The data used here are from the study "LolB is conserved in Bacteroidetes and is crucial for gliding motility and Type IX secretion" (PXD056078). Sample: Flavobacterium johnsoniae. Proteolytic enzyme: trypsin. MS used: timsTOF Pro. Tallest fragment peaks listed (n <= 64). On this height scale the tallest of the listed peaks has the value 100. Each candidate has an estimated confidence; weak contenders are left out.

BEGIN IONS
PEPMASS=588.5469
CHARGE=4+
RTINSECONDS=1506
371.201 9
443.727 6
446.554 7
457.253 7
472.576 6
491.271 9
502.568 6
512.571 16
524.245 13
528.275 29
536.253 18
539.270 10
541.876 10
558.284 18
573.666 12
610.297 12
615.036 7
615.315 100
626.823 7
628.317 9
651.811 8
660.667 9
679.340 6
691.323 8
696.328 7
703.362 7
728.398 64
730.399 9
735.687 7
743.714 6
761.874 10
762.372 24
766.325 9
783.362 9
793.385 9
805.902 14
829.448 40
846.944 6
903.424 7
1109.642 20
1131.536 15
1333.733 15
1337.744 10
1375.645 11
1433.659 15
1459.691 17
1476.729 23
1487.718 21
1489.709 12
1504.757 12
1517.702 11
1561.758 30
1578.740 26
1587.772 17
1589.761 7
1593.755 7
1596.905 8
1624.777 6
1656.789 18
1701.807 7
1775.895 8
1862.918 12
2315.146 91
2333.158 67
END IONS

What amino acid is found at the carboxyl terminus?
Residue: lysine (K).

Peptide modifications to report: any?
No, there is none to report.

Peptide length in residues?
Its length is 21 residues.

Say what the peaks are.
457.253 -> y3 +YFK | 528.275 -> y4 +A | 615.315 -> y5 +S | 728.398 -> y6 +L | 829.448 -> y7 +T | 762.372 -> y13^2+ | 805.902 -> y14^2+ +S | 660.667 -> y18^3+ | 703.362 -> y19^3+ +K | 628.317 -> b6 | 371.201 -> b7^2+ +I | 446.554 -> b12^3+ | 761.874 -> b14^2+ +NA | 735.687 -> b20^3+ | 1593.755 -> y14-NH3 | 610.297 -> b6-H2O | 1433.659 -> b13-H2O

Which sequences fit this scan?
ENKGQAISHKEDNATLSAYFK
P(correct): 99%

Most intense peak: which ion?
At m/z 615.315 the ion is y5, which denotes the last 5 residues (SAYFK), charge 1+.

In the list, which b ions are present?
b6, b7, b12, b14 and b20.

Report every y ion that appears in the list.
y3, y4, y5, y6, y7, y13, y14, y18 and y19.